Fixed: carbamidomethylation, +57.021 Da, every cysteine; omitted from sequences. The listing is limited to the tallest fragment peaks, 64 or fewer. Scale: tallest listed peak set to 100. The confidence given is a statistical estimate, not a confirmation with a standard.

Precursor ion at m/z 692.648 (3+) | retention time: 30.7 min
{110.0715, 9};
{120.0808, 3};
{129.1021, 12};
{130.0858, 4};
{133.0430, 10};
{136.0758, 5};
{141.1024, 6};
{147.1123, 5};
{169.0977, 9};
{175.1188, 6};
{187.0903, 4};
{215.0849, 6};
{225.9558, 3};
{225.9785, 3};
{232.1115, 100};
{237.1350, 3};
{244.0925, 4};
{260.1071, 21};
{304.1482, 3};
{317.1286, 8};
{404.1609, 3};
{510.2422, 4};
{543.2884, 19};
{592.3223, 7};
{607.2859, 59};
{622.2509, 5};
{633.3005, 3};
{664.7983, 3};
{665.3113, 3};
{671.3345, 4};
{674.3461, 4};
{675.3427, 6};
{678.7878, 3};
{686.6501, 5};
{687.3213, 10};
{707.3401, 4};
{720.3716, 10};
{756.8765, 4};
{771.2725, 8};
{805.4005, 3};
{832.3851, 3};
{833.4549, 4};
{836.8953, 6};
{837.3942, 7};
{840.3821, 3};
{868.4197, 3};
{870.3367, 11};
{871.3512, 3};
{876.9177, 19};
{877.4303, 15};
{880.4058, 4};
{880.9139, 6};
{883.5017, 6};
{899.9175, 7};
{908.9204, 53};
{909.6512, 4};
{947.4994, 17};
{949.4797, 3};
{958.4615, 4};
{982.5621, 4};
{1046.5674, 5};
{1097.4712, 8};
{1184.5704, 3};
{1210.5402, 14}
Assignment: CVGSCVDDHVNLIPSM(ox)TR [0.99]
Mods: oxidation on M16
Formula: C83H138N26O30S3
Bonds covered: 13 of 17
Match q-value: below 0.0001
Order not fixed by the main ion series: P14-T17
Marked peaks:
| m/z | ion |
|---|---|
| 110.0715 | immonium H |
| 133.0430 | a1 |
| 175.1188 | y1 |
| 232.1115 | a2 |
| 237.1350 | internal-HV |
| 260.1071 | b2 |
| 304.1482 | y5++ |
| 317.1286 | b3 |
| 404.1609 | b4 |
| 543.2884 | y5-CH4SO |
| 592.3223 | y10++ |
| 607.2859 | y5 |
| 622.2509 | b11++ |
| 675.3427 | y12-CH4SO++ |
| 678.7878 | b12++ |
| 686.6501 | p-H2O+++ |
| 707.3401 | y12++ |
| 720.3716 | y6 |
| 756.8765 | y13++ |
| 833.4549 | y7 |
| 836.8953 | y14++ |
| 837.3942 | y14++ isotope |
| 876.9177 | y16-CH4SO++ |
| 880.4058 | y15++ |
| 880.9139 | y15++ isotope |
| 883.5017 | y8-CH4SO |
| 899.9175 | y16-H2O++ |
| 908.9204 | y16++ |
| 947.4994 | y8 |
| 958.4615 | y17++ |
| 1046.5674 | y9 |

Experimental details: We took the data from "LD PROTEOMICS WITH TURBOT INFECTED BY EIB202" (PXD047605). The biological source of the sample is Scophthalmus maximus. Conditions of this sample: material: liver lipid droplets; time: 48 hours post-injection; treatment: PBS injection (control). The proteins were cleaved with trypsin. Peptides were fragmented with HCD and the spectra were recorded on Q Exactive HF.